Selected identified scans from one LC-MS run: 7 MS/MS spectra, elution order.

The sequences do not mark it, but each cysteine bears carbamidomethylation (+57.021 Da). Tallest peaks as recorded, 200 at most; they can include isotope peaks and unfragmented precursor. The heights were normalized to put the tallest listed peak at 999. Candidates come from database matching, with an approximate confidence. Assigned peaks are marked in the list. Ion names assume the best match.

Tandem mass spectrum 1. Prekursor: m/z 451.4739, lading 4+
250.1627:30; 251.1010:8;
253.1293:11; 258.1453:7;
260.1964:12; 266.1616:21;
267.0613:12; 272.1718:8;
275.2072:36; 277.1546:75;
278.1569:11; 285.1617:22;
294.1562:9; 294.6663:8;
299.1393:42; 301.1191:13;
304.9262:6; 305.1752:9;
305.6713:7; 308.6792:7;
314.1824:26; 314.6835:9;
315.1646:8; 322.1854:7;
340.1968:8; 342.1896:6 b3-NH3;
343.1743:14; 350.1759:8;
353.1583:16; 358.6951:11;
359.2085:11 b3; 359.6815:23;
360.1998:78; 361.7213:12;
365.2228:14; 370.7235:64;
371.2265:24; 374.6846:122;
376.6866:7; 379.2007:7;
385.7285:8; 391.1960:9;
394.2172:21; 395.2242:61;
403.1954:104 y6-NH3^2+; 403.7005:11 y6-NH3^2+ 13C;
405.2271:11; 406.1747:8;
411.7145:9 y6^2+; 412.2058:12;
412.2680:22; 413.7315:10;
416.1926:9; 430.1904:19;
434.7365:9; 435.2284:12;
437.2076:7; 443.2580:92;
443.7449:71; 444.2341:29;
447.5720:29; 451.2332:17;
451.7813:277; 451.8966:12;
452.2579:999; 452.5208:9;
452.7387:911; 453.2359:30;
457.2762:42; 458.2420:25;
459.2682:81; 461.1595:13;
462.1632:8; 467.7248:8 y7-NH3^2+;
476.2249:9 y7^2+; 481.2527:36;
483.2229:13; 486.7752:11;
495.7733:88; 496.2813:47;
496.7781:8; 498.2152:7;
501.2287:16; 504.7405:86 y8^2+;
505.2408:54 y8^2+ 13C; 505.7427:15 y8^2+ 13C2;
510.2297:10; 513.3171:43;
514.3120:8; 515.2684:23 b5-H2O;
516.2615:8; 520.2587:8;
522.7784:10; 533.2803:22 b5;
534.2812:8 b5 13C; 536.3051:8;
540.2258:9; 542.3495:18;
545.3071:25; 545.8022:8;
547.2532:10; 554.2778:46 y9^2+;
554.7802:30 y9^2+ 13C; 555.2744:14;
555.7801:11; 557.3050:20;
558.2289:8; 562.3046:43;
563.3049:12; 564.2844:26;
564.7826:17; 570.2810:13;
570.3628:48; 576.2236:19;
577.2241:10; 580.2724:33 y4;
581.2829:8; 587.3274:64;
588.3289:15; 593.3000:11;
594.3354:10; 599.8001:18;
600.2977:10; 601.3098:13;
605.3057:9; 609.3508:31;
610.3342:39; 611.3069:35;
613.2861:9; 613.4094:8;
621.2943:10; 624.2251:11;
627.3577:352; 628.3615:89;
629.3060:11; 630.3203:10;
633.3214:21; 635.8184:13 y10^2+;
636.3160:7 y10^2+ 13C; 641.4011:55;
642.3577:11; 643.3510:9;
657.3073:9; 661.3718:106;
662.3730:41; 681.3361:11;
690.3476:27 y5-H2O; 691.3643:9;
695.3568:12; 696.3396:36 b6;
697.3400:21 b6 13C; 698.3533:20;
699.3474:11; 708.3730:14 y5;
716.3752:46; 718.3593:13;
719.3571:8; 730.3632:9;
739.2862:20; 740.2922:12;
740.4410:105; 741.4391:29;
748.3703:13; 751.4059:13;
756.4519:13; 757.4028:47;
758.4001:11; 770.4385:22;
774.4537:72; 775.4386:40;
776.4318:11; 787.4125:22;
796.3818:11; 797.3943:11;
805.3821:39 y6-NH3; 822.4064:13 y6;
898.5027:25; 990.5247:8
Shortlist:
- KMVSSYVGENKEFER (90%)
Modifications: none
Chemical formula: C78H123N21O26S
Intensity explained: 10%
Taxon: Myxococcus xanthus
Neutral mass: 1801.866 Da

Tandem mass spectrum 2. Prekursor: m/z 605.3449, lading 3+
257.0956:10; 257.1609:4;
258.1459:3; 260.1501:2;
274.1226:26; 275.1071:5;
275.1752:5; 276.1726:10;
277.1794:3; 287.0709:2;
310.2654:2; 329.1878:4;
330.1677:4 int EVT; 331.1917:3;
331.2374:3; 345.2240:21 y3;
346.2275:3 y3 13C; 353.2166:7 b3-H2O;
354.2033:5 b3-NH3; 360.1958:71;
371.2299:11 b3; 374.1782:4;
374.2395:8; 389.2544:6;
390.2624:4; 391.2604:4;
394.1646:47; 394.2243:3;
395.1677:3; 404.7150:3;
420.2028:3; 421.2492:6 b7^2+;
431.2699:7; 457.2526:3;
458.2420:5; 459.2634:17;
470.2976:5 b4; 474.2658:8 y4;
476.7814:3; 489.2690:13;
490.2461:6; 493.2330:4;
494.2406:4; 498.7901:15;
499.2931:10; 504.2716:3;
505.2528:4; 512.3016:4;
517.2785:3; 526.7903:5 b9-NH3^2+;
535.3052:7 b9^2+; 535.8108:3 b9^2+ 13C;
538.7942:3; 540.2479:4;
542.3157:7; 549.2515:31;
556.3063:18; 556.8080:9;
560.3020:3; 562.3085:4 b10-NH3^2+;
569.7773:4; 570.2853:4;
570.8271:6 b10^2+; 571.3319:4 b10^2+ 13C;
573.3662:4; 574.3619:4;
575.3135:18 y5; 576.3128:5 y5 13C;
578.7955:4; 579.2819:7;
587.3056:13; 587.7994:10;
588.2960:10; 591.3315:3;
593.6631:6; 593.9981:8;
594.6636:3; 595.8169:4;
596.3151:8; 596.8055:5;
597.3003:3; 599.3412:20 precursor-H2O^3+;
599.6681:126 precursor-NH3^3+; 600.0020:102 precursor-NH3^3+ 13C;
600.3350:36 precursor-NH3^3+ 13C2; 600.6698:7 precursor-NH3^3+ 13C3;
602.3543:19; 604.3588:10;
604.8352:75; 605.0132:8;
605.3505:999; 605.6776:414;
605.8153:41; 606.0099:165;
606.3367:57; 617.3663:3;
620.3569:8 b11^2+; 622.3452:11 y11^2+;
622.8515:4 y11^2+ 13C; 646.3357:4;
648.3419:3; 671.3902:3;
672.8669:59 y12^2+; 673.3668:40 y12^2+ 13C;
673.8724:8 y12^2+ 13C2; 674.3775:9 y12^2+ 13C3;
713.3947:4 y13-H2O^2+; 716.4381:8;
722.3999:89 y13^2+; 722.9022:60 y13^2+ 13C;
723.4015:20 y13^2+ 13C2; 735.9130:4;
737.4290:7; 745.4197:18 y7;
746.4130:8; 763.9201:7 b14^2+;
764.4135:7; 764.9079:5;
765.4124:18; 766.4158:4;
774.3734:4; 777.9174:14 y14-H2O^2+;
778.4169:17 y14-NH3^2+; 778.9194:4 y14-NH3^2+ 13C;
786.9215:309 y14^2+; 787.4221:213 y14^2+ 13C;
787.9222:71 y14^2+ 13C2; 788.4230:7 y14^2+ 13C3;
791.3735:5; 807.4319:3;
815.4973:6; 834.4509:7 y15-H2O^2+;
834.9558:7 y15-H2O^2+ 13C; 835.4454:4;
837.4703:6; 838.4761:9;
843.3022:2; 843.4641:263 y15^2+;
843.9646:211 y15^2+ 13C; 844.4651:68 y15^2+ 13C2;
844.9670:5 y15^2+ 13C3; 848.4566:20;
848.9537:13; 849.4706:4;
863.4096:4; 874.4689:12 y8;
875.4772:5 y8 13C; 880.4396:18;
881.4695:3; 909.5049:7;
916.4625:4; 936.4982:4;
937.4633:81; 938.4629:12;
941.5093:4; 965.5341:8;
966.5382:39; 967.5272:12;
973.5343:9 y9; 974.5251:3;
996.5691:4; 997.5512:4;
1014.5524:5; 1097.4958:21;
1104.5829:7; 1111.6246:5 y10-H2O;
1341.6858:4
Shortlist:
- KLEVTNRVEAVTEGIR (99%)
Modifications: none
Chemical formula: C77H136N24O26
Intensity explained: 42%
Taxon: Myxococcus xanthus
Neutral mass: 1813.013 Da
Apparently also in the isolation window: LCGNYIDNIK/2 at m/z 605.30, with b2 274.12, y3 374.24, y4 489.27, y5 602.35, y6 765.41

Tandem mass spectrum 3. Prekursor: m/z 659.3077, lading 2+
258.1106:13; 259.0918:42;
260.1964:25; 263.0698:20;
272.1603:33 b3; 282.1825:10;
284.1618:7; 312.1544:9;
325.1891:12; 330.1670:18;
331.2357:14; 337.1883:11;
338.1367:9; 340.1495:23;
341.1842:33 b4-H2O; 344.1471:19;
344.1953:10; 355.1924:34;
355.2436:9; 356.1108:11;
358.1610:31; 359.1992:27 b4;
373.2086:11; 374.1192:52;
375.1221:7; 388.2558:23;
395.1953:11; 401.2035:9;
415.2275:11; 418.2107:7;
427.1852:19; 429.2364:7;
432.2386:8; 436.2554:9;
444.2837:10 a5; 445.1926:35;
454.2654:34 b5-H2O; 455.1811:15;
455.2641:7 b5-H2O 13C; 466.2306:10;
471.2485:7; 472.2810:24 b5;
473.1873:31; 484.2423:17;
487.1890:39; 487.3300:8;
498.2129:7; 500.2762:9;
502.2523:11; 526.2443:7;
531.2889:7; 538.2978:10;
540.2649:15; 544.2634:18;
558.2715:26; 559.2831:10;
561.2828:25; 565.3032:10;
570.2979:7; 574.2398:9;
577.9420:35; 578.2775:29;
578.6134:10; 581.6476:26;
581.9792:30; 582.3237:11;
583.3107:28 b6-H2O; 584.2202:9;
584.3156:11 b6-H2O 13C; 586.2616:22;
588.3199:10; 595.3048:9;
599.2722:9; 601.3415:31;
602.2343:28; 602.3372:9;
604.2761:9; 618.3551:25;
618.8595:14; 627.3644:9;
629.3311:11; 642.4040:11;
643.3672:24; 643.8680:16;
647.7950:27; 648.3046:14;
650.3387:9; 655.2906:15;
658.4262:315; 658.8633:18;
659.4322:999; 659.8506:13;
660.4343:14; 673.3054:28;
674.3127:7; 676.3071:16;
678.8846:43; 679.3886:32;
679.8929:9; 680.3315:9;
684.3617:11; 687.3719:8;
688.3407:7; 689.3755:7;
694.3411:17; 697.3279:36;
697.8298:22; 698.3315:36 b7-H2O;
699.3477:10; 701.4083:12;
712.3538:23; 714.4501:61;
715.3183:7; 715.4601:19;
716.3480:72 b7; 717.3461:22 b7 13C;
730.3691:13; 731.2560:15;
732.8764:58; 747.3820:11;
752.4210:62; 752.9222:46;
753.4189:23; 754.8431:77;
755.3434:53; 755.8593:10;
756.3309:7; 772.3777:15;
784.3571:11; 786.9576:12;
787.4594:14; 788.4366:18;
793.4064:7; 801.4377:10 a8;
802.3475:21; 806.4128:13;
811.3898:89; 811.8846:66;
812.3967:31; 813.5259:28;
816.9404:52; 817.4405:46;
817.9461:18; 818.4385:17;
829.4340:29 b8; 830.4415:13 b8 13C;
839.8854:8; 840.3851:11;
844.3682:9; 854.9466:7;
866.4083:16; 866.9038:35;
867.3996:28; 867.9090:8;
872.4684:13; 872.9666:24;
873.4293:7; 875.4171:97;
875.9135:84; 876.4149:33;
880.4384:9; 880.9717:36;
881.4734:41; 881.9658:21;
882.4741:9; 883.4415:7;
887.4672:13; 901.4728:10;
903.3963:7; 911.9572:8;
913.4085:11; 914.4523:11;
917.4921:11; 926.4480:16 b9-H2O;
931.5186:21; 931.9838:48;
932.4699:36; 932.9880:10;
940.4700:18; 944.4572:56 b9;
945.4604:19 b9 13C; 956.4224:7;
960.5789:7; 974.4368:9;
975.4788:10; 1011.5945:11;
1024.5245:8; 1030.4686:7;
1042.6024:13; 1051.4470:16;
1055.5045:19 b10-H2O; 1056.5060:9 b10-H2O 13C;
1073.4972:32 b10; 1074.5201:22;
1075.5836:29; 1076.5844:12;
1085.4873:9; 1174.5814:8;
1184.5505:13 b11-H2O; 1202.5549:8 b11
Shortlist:
- TAVSLEDLDEEP (99%)
Modifications: none
Chemical formula: C55H88N12O25
Intensity explained: 11%
Taxon: Myxococcus xanthus
Neutral mass: 1316.601 Da

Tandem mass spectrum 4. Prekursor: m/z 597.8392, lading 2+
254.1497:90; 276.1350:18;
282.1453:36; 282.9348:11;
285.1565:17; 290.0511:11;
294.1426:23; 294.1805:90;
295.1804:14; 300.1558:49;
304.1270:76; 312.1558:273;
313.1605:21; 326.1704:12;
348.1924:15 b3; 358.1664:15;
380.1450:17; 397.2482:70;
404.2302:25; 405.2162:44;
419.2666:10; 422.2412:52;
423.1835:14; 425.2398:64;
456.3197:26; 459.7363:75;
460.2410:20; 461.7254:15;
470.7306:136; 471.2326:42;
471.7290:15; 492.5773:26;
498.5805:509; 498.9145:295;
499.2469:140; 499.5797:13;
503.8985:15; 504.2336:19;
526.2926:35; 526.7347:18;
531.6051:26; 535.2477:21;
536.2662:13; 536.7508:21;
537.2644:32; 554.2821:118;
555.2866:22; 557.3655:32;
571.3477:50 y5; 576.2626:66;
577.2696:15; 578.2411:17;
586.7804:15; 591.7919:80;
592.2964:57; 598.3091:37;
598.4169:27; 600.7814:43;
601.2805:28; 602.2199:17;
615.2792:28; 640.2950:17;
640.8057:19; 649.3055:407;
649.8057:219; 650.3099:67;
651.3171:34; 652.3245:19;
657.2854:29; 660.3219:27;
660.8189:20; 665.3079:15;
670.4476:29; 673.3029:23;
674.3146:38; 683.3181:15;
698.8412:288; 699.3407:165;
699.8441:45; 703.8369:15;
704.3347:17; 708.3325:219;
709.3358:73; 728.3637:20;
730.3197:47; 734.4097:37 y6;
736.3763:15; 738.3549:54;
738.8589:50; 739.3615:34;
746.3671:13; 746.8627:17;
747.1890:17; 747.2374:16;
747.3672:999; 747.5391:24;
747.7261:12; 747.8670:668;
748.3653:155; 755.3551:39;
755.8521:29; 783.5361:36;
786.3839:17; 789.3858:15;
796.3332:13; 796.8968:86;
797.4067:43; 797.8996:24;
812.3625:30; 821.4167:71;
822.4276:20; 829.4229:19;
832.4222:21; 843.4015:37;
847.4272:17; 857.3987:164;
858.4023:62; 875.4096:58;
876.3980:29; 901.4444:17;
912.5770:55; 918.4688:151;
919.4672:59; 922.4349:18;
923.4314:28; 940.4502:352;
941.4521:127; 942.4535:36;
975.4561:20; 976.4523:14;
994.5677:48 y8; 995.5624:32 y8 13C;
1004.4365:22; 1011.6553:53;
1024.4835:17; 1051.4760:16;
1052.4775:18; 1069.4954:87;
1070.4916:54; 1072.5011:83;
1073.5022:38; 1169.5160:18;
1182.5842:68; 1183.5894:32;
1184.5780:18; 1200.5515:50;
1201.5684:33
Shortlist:
- TVFLYPVEVK (85%)
Modifications: none
Chemical formula: C59H91N11O15
Intensity explained: 2%
Taxon: Myxococcus xanthus
Neutral mass: 1193.664 Da

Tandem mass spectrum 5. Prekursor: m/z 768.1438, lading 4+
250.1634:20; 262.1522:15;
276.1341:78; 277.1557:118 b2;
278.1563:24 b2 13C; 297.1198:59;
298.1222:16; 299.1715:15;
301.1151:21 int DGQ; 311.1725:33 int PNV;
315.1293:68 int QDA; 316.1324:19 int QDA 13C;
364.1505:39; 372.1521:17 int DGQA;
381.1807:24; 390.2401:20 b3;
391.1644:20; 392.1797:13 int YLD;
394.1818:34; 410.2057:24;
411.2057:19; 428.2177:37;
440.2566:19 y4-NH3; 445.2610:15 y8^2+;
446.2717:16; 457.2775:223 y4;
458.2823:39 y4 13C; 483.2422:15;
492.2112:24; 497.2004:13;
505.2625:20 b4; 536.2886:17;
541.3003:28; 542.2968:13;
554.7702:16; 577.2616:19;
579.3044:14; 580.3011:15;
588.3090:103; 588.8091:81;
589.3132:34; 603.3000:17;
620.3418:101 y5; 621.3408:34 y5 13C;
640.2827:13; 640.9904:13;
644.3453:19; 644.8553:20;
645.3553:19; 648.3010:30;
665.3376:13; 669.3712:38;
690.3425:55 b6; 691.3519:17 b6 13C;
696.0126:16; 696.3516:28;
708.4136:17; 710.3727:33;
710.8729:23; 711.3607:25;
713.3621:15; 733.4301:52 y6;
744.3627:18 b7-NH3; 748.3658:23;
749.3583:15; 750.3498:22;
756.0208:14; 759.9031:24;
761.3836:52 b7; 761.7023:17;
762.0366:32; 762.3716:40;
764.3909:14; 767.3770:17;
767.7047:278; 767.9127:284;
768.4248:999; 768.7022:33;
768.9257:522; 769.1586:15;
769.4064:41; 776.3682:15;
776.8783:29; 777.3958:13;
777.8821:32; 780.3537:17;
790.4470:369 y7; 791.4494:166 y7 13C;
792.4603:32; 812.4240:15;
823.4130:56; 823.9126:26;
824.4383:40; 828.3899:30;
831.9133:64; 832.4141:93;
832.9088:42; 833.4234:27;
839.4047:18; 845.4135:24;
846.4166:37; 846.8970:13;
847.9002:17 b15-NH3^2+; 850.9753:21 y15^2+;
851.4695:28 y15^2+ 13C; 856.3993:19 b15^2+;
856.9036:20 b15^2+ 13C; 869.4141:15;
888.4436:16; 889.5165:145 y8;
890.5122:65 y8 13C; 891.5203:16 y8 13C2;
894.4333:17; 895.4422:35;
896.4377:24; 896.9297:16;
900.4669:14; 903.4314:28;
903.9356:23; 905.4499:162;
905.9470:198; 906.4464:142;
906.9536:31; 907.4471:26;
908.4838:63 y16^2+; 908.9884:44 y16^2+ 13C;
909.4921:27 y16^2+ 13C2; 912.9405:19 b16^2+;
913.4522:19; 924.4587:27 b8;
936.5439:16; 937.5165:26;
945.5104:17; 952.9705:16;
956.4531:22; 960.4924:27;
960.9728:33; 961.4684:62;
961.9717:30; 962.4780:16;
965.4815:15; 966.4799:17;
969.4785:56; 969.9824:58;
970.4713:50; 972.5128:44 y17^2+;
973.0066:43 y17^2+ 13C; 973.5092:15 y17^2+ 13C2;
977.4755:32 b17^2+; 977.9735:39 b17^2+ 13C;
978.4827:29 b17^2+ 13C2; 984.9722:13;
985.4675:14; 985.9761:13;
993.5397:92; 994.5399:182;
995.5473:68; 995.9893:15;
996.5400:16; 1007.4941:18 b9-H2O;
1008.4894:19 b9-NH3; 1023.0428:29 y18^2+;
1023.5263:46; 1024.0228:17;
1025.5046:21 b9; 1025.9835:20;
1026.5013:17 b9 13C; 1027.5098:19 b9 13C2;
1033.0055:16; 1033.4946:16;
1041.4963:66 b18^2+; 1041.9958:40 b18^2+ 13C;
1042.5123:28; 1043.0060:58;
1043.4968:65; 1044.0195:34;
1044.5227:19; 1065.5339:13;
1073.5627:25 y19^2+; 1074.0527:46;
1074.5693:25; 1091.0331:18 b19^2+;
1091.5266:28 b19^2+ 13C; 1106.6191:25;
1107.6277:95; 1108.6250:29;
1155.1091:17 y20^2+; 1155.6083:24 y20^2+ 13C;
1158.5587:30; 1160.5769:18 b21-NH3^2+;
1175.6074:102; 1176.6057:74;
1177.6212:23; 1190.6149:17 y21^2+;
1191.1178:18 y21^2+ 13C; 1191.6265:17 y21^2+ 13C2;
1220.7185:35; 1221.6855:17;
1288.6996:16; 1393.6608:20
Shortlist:
- IYLDGQAYTTQDADRIEQVVGLYPNVK (99%)
Modifications: none
Chemical formula: C137H213N35O45
Intensity explained: 28%
Taxon: Myxococcus xanthus
Neutral mass: 3068.546 Da

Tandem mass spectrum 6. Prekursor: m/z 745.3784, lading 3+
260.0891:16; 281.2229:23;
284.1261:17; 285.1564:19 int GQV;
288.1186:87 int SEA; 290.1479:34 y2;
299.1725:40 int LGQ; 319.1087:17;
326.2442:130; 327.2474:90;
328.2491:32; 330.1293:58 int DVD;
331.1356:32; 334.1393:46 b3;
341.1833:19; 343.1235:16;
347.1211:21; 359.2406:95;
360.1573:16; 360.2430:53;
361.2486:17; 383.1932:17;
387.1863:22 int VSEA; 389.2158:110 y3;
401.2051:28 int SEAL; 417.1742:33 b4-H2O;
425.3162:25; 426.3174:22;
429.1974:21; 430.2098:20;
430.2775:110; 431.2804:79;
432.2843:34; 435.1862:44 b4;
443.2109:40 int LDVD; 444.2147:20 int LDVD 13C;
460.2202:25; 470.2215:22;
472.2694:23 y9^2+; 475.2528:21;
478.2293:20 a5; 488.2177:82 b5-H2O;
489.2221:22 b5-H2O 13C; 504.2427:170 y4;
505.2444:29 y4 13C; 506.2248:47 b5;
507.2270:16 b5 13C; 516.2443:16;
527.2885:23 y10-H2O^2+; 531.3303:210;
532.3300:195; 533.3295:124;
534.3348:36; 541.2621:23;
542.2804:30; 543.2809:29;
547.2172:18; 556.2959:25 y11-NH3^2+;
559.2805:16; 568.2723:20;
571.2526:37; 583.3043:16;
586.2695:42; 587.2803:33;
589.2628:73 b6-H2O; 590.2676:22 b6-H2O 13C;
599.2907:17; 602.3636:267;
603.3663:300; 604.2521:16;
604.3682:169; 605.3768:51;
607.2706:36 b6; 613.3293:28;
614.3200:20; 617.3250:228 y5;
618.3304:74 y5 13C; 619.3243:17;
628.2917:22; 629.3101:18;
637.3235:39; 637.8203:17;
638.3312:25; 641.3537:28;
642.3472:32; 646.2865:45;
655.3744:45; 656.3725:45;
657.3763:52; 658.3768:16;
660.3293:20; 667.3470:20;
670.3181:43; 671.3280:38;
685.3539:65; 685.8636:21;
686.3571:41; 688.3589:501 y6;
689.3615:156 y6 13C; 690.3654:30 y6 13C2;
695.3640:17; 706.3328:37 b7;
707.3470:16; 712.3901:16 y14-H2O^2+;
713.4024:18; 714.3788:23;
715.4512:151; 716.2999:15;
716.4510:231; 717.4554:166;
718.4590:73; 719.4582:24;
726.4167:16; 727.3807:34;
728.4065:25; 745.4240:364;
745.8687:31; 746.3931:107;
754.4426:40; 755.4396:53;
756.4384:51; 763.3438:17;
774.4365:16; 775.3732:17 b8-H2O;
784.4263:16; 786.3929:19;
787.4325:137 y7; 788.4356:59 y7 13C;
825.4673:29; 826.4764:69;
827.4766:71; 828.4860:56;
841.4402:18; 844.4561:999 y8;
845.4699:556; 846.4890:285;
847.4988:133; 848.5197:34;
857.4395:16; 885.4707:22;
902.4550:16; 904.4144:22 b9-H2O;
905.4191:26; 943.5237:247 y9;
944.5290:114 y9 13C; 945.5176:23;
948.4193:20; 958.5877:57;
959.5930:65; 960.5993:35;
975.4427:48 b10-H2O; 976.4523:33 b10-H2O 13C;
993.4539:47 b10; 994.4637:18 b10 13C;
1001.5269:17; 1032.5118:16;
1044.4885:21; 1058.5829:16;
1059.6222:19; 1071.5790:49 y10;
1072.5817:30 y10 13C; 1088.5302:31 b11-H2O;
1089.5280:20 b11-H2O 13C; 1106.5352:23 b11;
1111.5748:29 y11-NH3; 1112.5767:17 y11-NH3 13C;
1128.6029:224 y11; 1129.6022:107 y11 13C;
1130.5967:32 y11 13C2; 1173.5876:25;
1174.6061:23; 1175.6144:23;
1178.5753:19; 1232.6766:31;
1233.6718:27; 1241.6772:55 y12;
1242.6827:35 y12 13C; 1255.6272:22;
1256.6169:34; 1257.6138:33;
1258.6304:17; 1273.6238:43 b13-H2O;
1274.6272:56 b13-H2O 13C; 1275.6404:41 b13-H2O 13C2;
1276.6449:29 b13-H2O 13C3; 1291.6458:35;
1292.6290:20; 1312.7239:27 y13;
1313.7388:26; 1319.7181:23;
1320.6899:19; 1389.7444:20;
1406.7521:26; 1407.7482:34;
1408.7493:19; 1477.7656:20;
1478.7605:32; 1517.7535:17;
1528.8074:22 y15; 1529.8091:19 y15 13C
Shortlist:
- GFETATVSEALGQVGVALDVDR (99%)
Modifications: none
Chemical formula: C96H156N26O35
Intensity explained: 41%
Taxon: Myxococcus xanthus
Neutral mass: 2233.113 Da

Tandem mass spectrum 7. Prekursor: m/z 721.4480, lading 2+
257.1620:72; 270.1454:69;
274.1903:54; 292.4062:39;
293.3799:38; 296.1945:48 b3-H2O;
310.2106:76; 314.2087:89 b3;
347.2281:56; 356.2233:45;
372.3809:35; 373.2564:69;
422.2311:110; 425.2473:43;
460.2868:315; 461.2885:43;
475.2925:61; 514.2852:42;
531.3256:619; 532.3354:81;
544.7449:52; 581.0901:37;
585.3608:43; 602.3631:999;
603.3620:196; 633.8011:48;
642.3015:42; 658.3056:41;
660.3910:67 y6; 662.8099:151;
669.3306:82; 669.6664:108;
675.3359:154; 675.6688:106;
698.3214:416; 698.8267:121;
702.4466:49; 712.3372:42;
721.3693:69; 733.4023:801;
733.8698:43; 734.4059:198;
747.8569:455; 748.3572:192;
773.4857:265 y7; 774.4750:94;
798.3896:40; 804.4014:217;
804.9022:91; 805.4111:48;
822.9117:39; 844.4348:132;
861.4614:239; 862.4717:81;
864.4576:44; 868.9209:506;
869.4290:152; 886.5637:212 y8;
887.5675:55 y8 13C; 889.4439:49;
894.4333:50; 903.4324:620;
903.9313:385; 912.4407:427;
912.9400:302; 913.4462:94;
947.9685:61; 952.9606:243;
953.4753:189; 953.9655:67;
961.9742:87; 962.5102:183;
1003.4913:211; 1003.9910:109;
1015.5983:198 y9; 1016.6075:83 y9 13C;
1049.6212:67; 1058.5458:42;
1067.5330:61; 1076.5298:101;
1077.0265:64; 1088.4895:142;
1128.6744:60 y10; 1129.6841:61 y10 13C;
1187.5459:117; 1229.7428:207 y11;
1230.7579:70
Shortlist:
- VLTLELLEGLTLK (90%)
Modifications: none
Chemical formula: C67H120N14O20
Intensity explained: 10%
Taxon: Myxococcus xanthus
Neutral mass: 1440.881 Da
Apparently also in the isolation window: VEDGKEESVDVHAVLESVTQMAASVVR/4 at m/z 721.86, with y2 274.19, y3 373.26, y4 460.29, y5 531.33, y6 602.36, b6 658.31, y7 733.40, y8 861.46, y9 962.51, b11 1187.55

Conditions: The sample analysed here came from Myxococcus xanthus DK 1622. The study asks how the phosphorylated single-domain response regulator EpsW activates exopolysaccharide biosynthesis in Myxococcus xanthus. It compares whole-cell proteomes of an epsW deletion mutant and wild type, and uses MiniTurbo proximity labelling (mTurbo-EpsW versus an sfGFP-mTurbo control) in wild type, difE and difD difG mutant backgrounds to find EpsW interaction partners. Enzyme used for proteolysis: trypsin. Fragmentation by HCD; spectra measured on Orbitrap Exploris 480.